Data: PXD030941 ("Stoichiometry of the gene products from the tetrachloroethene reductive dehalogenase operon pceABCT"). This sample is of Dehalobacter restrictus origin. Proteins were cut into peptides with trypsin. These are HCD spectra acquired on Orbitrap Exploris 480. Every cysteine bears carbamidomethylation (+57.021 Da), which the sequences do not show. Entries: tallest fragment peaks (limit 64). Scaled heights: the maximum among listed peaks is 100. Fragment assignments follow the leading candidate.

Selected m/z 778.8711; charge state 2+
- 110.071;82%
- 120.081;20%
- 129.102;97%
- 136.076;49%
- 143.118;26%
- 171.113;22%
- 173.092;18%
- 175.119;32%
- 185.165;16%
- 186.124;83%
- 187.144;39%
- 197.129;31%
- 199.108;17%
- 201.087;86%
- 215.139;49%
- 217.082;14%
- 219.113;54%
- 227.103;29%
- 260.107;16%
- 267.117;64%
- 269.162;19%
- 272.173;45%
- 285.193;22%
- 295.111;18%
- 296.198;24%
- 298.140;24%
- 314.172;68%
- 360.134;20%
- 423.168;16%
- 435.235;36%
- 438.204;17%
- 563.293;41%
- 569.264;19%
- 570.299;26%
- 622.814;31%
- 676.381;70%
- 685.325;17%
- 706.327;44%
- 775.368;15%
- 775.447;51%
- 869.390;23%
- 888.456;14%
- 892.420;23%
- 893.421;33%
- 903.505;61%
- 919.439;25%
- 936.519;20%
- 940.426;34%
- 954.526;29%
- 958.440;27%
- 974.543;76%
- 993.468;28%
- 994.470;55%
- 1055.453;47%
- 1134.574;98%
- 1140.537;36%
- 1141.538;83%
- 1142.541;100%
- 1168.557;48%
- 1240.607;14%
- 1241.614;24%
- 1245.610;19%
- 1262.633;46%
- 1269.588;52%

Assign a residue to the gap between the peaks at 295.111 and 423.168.
The spacing of 128.057 matches glutamine (Q), whose residue mass is 128.059.

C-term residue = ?
The residue is arginine (R).

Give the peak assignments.
175.119 y1+ +R
272.173 y2+ +P
435.235 y3+ +Y
563.293 y4+ +Q
676.381 y5+ +L
775.447 y6+ +V
903.505 y7+ +Q
974.543 y8+ +A
1134.574 y9+ +C
1262.633 y10+ +Q
295.111 b2+ +YM
423.168 b3+ +Q
1245.610 y10-NH3+
267.117 a2+
360.134 internal QCA
136.076 imm(Y)

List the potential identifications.
YMQCAQVLQYPR
Conf.: 99%

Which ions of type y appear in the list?
y1, y2, y3, y4, y5, y6, y7, y8, y9 and y10.

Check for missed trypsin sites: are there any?
No.

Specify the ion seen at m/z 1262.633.
The annotation at m/z 1262.633 is y10+, which stands for the last 10 residues (QCAQVLQYPR), charge 1+.